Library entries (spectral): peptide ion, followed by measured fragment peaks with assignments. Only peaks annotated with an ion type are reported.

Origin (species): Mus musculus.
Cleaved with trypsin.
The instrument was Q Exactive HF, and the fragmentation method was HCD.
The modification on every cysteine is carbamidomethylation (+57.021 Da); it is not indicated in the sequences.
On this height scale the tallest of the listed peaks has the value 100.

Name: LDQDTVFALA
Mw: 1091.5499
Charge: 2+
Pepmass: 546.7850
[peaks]
185.129=38% = y2-18,
201.124=15% = a2,
203.139=100% = y2,
357.178=14% = b3,
359.119=22% = DQD internal,
472.205=27% = b4,
573.253=16% = b5,
654.310=41% = b6-18,
672.322=67% = b6,
801.377=22% = b7-18,
819.393=38% = b7,
890.425=14% = b8
END
Estimated probability: 99%